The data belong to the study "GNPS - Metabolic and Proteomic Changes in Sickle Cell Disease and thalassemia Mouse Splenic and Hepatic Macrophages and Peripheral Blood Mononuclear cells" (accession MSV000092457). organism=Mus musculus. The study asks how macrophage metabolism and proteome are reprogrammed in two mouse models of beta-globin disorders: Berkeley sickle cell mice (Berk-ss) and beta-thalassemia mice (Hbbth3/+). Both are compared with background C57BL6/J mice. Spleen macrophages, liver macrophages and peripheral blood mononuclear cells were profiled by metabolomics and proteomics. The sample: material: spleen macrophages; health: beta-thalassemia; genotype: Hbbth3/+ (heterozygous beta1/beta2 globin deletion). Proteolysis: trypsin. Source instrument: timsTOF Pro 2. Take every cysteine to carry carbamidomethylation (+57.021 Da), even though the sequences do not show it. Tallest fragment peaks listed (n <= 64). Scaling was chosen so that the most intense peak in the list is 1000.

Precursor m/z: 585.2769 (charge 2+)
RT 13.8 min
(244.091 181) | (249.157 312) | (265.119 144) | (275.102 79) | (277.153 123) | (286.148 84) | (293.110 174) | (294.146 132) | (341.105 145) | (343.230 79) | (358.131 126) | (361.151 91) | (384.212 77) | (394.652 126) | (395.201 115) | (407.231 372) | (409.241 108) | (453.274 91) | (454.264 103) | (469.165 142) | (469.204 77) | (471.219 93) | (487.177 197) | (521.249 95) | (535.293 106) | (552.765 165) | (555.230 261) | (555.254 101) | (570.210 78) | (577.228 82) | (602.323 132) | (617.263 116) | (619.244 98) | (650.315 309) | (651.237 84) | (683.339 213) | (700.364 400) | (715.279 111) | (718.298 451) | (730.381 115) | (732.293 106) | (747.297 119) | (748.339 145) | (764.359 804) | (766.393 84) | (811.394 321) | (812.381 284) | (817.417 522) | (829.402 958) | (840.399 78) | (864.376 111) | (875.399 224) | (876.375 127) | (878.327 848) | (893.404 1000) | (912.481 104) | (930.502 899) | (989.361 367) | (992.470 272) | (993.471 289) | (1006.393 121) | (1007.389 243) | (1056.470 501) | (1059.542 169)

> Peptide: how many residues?
The peptide is 9 residues long.

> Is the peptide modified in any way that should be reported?
Yes, it is modified: oxidation on M8.

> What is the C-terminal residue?
K = lysine.

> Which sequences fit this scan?
LYENDQLM(ox)K
Assignment confidence: 0.99

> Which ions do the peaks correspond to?
294.15,y(2) +M(ox)K
407.23,y(3) +L
535.29,y(4) +Q
650.32,y(5) +D
764.36,y(6) +N
893.40,y(7) +E
1056.47,y(8) +Y
277.15,b(2) +LY
343.23,y(3)-CH4SO
700.36,y(6)-CH4SO
829.40,y(7)-CH4SO
875.40,y(7)-H2O
876.38,y(7)-NH3
992.47,y(8)-CH4SO
617.26,b(5)-H2O
249.16,a(2)
471.22,int NDQL
487.18,int ENDQ
993.47,y(8)-CH4SO+i

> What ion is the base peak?
The peak at m/z 893.404 comes from y(7), that is, the last 7 residues (ENDQLMK), charge 1+.

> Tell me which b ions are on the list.
b2.

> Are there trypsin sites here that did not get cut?
None.